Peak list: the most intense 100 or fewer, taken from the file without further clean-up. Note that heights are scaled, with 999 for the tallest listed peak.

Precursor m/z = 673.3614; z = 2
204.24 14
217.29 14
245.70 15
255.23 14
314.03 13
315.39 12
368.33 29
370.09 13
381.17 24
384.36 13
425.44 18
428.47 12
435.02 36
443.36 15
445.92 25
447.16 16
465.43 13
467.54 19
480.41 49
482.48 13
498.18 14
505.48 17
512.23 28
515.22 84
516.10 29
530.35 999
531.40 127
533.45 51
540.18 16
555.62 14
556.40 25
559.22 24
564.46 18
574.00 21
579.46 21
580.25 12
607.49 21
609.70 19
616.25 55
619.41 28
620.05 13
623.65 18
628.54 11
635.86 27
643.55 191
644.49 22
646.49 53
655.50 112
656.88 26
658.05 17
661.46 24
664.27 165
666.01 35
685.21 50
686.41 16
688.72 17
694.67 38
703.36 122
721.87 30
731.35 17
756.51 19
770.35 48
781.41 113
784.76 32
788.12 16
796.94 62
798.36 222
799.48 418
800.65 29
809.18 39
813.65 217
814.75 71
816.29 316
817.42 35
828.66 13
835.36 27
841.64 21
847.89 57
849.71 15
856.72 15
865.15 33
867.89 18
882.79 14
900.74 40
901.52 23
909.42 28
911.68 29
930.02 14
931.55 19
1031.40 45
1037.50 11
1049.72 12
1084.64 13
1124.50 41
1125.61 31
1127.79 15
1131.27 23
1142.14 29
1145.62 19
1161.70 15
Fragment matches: 530.35 y5; 643.55 y6 +I; 813.65 y8 +GL; 900.74 y9 +S; 533.45 b5; 703.36 b7 +GL; 816.29 b8 +I; 515.22 b5-H2O; 798.36 b8-H2O; 799.48 b8-NH3; 664.27 parent-H2O²⁺; 516.10 b5-H2O M+1; 531.40 y5 M+1; 644.49 y6 M+1; 800.65 b8-NH3 M+1; 814.75 y8 M+1; 817.42 b8 M+1
Proposed sequence: SLNMSGLIPTQGK
Probability: 99%
Mods: none
Elemental formula: C57H100N16O19S
Error: +0.8 ppm
Bond coverage: 4 of 12
Observed mass: 1344.708 Da

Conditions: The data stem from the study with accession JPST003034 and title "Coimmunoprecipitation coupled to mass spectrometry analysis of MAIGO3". Organism(s): Arabidopsis thaliana. Proteolytic enzyme: trypsin. Mass spectrometer used: LTQ Orbitrap. Fragment masses are of low resolution, good to about 0.5 m/z.